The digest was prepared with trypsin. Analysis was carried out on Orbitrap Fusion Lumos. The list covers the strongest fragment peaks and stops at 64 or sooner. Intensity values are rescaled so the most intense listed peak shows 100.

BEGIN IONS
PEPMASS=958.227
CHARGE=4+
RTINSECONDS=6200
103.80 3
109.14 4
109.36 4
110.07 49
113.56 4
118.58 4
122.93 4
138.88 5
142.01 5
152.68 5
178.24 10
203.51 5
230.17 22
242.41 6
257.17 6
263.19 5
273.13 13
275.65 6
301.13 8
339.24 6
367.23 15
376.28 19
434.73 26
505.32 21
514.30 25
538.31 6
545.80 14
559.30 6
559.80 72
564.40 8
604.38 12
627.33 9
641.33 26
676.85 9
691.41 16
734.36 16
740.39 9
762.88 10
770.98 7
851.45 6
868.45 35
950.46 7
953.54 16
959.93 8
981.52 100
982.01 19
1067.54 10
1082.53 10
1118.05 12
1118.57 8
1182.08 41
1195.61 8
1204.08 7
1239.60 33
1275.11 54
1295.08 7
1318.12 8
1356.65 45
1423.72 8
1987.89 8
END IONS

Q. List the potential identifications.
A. (+229.16)-HFPEAGIHYADGATGDGRPLDVELSGSC(+57.02)SVEK(+229.16)
Conf.: firm, 99%

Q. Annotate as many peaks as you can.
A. 376.28: y1 | 505.32: y2 | 604.38: y3 | 691.41: y4 | 851.45: y5 | 1082.53: y8 | 1195.61: y9 | 1423.72: y11 | 1067.54: y18 2+ | 1118.05: y19 2+ | 1182.08: y21 2+ | 1239.60: y22 2+ | 1275.11: y23 2+ | 1356.65: y24 2+ | 950.46: y25 3+ | 367.23: b1 | 514.30: b2 | 740.39: b4 | 868.45: b6 | 434.73: b6 2+ | 981.52: b7 | 559.80: b8 2+ | 641.33: b9 2+ | 676.85: b10 2+ | 734.36: b11 2+ | 762.88: b12 2+ | 1204.08: b21 2+ | 339.24: a1 | 953.54: a7 | 273.13: internal HY-CO | 301.13: internal HY | 110.07: Imm-H | 230.17: tag ion

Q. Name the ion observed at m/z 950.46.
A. Ion y25 3+ is the peak at m/z 950.46: the last 25 residues (HYADGATGDGRPLDVELSGSCSVEK), charge 3+.

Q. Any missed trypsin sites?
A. Zero.